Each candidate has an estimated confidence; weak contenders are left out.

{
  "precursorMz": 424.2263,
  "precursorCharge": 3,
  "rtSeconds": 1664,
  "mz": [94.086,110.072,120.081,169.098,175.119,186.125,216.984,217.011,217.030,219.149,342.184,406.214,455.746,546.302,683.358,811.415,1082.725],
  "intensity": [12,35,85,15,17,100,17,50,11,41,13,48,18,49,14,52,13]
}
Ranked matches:
1. NVFVGAHGNSIR	0.90
Formula: C55H87N19O16
Monoisotopic mass: 1269.6578 Da
Backbone bonds with an ion: 5 of 11
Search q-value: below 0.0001
Source protein: 2,3-bisphosphoglycerate-dependent phosphoglycerate mutase (gpmA, P59161)
Location: 176-187
Neutral mass: 1269.657 Da
Fragment ions: 110.072 immonium H; 120.081 immonium F; 175.119 y(1); 186.125 a(2); 342.184 y(6)²⁺; 406.214 y(8)²⁺; 455.746 y(9)²⁺; 546.302 y(5); 683.358 y(6); 811.415 y(8)

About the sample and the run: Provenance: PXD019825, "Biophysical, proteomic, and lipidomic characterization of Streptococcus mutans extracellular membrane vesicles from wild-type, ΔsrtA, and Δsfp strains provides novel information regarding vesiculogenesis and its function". Sample species: Streptococcus mutans serotype C. Conditions of this sample: material: cytoplasmic membrane; medium: Terleckyj defined medium; genotype: srtA deletion. Protein cleavage by trypsin. The instrument in this experiment was Q Exactive HF.